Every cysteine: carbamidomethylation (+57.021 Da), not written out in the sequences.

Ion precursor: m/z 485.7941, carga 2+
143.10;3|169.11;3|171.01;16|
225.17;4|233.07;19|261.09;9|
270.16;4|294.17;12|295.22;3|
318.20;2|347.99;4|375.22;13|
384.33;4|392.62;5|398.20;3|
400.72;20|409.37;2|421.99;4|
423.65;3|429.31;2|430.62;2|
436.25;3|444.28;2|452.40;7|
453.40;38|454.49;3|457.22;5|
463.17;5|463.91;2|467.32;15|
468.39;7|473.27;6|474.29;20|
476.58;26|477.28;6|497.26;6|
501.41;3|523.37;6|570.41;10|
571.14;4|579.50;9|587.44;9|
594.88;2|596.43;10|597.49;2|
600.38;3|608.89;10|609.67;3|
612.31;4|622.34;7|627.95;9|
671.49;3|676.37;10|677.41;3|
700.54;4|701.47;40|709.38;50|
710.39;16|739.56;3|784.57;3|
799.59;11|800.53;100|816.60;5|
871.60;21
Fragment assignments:
y7 800.53
y6 701.47
y8 871.60
y7++ 400.72
y4 474.29
y3 375.22
y5++ 294.17
y5-NH3 570.41
b6 596.43
y5 587.44
b5 497.26
b8 816.60
b3 270.16
b4 384.33
a2 143.10
y8++ 436.25
b6 M+1 597.49
y2 318.20
ID: VAVNIVGYK[+8.0142]
Estimated probability: 0.99
Other possibilities: -
Modified residues: a heavy SILAC label on K9
Formula: C39[13C]6H75N9[15N]2O12
Monoisotopic mass: 969.5739 Da
Intensity explained: 44%
Backbone bonds with an ion: 8 of 8
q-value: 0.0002
Residues the ladder does not order: none

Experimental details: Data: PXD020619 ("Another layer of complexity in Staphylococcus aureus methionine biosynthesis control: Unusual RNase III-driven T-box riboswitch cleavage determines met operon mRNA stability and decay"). Material from Staphylococcus aureus subsp. aureus str. Newman was analysed. Digest: trypsin. Fragment ions were generated by CID. Expect fragment mass errors of up to 0.5 m/z.